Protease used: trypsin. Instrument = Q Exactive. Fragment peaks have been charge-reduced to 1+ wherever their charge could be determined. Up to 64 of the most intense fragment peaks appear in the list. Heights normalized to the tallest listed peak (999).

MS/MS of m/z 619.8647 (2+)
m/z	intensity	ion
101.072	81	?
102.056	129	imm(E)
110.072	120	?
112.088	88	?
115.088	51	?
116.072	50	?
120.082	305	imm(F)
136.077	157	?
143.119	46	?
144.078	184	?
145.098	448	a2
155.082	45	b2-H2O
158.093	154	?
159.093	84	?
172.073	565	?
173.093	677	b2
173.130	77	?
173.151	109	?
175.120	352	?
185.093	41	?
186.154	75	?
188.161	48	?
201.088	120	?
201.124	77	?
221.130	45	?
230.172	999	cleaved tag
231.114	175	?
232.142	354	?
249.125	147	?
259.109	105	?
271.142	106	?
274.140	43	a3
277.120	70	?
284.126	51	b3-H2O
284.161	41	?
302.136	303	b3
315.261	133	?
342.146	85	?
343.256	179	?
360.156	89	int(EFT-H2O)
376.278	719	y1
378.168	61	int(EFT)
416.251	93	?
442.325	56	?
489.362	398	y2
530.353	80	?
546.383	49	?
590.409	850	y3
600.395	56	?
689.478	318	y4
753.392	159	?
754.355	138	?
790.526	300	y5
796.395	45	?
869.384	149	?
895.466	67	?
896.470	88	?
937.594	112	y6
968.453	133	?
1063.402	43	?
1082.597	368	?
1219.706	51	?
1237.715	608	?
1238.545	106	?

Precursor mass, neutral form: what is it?
It is 1237.715 Da, since (m/z − 1.00728) × 2 gives that value.

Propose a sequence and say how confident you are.
TAEFTVTLK[+229.1629] (high)

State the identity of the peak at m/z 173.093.
The peak at m/z 173.093 comes from b2, that is, the first 2 residues (TA), charge 1+.